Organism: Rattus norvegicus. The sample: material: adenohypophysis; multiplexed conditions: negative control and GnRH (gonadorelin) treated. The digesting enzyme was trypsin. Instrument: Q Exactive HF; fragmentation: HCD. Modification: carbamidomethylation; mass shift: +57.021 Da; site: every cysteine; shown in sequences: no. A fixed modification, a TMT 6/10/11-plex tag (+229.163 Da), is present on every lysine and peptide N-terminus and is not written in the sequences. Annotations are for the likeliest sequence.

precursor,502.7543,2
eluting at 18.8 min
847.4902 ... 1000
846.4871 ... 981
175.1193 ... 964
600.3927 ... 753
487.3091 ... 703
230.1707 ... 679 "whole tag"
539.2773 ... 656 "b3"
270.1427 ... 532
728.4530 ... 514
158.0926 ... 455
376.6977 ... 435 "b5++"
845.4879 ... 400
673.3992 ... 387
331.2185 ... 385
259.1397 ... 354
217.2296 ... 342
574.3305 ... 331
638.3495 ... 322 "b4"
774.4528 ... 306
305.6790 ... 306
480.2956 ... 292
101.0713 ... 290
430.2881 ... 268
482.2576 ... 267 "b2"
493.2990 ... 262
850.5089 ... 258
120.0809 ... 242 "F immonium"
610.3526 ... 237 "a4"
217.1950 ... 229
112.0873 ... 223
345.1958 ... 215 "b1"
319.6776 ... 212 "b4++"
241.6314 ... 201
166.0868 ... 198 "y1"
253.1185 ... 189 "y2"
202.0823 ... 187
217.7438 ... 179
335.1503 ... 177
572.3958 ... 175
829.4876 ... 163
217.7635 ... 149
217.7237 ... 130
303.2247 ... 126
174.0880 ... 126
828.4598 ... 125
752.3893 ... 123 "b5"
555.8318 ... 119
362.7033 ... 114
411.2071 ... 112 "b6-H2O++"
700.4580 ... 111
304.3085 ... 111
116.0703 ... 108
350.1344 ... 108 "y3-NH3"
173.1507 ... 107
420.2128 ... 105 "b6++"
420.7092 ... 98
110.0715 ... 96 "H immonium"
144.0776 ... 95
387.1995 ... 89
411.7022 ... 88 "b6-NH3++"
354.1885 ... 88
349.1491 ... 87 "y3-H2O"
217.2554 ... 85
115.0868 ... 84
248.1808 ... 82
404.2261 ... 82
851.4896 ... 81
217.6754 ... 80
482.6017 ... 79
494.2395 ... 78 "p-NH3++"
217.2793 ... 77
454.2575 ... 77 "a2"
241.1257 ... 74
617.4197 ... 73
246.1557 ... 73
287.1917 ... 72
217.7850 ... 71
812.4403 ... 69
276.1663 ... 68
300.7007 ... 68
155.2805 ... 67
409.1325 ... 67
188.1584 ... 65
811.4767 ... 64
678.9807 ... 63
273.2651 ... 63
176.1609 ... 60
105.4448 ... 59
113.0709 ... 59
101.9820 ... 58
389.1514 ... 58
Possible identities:
#1 DHGVNSF: very strong
Elemental formula: C41[13C]4H66N11[15N]O14; Theoretical neutral mass: 1003.4926 Da; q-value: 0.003; Taxon: Rattus norvegicus; Cleavage: one end was not made by the enzyme; Residues the ladder does not order: none